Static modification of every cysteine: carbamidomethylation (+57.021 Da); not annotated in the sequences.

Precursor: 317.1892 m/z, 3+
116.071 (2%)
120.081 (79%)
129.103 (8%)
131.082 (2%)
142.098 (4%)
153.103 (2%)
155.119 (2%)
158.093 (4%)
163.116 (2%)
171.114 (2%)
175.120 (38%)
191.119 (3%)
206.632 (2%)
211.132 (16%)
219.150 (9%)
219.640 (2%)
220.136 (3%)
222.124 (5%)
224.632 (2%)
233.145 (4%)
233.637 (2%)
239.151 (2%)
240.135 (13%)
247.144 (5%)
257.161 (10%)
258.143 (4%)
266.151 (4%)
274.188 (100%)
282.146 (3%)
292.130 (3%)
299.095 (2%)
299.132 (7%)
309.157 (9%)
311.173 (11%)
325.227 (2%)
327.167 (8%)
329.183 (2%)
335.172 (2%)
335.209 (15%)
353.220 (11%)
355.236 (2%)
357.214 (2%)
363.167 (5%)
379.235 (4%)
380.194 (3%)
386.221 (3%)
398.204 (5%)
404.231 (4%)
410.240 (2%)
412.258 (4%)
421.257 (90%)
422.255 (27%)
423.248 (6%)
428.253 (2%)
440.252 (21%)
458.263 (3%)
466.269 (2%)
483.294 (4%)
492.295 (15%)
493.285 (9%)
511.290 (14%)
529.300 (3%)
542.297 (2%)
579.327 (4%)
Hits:
* EKLSAFVR (0.99)
Modified residues: none
Theoretical neutral mass: 948.5393 Da
Precursor mass error: +6.8 ppm
Matched intensity: 69%
Bond coverage: 6 of 7
Measured neutral mass: 948.546 Da
Residues the ladder does not order: E1-K2
Peak identities: 274.188 y2, 421.257 y3, 120.081 Imm-F, 175.120 y1, 440.252 b4-H2O, 211.132 y3++, 492.295 y4, 511.290 b5-H2O, 240.135 b2-H2O, 353.220 b3-H2O, 257.161 y2-NH3, 219.150 int FV-CO, 247.144 int FV, 158.093 y1-NH3, 579.327 y5, 404.231 y3-NH3, 258.143 b2, 529.300 b5, 458.263 b4

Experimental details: The analysed material came from Homo sapiens. Proteolysis: trypsin. The experiment used HCD for fragmentation.